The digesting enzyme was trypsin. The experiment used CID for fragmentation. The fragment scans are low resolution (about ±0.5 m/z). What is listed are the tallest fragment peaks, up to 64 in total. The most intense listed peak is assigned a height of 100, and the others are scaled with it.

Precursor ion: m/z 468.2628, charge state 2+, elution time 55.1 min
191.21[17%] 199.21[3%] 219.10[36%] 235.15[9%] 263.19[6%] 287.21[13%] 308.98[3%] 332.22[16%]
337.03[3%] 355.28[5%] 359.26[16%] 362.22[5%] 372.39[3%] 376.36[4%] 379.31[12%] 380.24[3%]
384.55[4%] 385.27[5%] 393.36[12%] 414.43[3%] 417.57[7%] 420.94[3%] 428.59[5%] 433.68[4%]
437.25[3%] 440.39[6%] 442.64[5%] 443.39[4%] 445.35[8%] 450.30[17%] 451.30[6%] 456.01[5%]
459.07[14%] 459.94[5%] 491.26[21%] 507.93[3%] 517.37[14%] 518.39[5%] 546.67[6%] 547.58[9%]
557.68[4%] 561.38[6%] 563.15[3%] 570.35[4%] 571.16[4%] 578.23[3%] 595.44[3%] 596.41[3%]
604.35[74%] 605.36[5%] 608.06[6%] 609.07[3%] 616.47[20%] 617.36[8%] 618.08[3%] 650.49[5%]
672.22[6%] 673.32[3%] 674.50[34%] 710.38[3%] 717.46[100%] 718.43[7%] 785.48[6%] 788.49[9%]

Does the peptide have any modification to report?
Modifications to report: none.

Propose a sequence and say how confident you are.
{"FAIIETGGK": "99%"}

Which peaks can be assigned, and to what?
362.22 is y4, 491.26 is y5, 604.35 is y6, 717.46 is y7, 359.26 is y7 2+, 788.49 is y8, 219.10 is b2, 332.22 is b3, 445.35 is b4, 191.21 is a2, 605.36 is y6 iso1, 718.43 is y7 iso1

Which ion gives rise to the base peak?
m/z 717.46 is identified as y7, representing the last 7 residues (IIETGGK), charge 1+.